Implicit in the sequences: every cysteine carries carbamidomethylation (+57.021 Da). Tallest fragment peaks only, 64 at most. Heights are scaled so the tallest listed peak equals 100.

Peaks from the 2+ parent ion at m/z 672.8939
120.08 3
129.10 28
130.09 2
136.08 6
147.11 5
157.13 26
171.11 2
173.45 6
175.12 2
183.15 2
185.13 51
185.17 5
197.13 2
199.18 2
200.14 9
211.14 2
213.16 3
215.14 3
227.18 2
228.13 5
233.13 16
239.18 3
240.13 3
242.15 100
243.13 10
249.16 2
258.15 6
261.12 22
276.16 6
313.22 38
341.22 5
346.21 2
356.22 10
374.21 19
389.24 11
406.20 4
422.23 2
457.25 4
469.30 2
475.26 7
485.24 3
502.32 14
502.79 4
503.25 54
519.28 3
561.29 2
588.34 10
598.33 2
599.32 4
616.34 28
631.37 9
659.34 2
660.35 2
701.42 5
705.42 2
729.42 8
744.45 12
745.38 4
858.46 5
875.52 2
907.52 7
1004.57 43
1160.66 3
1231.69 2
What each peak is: 242.15 = b3, 503.25 = int PYLE, 185.13 = b2, 1004.57 = y8, 313.22 = a4, 616.34 = int PYLEI, 129.10 = y1-18, 157.13 = a2, 261.12 = int PY, 374.21 = int PYL, 233.13 = int PY-28, 502.32 = y4, 744.45 = y6, 389.24 = y3, 356.22 = int LEI, 243.13 = int LE, 631.37 = y5, 729.42 = int PYLEIL, 907.52 = y7, 276.16 = y2, 258.15 = y2-18, 136.08 = imm(Y), 228.13 = int AGV, 147.11 = y1, 341.22 = b4, 502.79 = y8^2, 406.20 = int YLE, 1160.66 = y10, 519.28 = int YLEI, 215.14 = int LE-28, 130.09 = y1-17, 227.18 = int IL, 469.30 = int LEIL, 1231.69 = y11, 199.18 = int IL-28, 197.13 = int VP
First choice: IAGVPYLEILEK, 0.99
Modified residues: none; Chemical formula: C64H105N13O18; Theoretical neutral mass: 1343.7701 Da; Mass error: +2.4 ppm; Intensity explained: 85%; Bonds covered: 11 of 11; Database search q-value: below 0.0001; Source protein: Imidazolonepropionase (hutI, Q8RFG1)

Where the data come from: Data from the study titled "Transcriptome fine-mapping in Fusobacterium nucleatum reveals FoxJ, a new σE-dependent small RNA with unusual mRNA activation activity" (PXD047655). The specimen is from Fusobacterium nucleatum subsp. nucleatum ATCC 23726. Sample details: strain: ATCC 23726; material: cells; genome: NZ_CP028109.1. Proteins were cut into peptides with trypsin. Tandem mass spectra were obtained on Orbitrap Fusion by means of HCD fragmentation.